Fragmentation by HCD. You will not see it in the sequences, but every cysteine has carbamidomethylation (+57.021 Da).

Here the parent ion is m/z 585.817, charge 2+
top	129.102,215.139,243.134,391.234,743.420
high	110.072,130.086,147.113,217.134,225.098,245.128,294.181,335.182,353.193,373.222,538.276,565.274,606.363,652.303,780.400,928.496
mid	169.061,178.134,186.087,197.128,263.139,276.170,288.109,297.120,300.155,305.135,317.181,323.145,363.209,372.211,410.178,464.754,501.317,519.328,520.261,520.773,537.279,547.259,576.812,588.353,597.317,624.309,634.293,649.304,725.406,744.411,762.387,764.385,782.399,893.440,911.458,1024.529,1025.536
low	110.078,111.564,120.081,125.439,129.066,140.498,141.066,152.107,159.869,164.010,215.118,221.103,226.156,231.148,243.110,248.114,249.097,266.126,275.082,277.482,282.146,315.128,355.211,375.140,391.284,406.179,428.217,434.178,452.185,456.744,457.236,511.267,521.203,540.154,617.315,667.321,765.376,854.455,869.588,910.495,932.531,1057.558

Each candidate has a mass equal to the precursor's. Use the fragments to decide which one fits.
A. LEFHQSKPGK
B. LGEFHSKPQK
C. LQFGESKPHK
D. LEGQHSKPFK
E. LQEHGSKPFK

D, i.e. LEGQHSKPFK.

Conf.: secure
Peak identities:
- imm. H, 110.072
- imm. F, 120.081
- y1-H2O+, 129.102
- y1-NH3+, 130.086
- y1+, 147.113
- internal GQ, 186.087
- a2+, 215.139
- internal PF-CO, 217.134
- internal HS, 225.098
- internal KP, 226.156
- b2+, 243.134
- internal PF, 245.128
- internal QH, 266.126
- y2-H2O+, 276.170
- b3-H2O+, 282.146
- y2+, 294.181
- internal EGQ-H2O, 297.120
- b3+, 300.155
- internal EGQ, 315.128
- internal GQH, 323.145
- internal HSK-H2O, 335.182
- internal HSK, 353.193
- y6-H2O++, 363.209
- y6++, 372.211
- y3-H2O+, 373.222
- y3+, 391.234
- internal GQHS, 410.178
- b4+, 428.217
- y8++, 464.754
- y4-H2O+, 501.317
- y4+, 519.328
- a5+, 537.279
- b5-H2O+, 547.259
- b5+, 565.274
- prec-H2O++, 576.812
- y5-H2O+, 588.353
- y5+, 606.363
- a6+, 624.309
- b6-H2O+, 634.293
- b6+, 652.303
- y6-H2O+, 725.406
- y6+, 743.420
- b7-H2O+, 762.387
- b7+, 780.400
- y7-NH3+, 854.455
- y8-H2O+, 910.495
- y8+, 928.496
- b9+, 1024.529
- b9+ isotope, 1025.536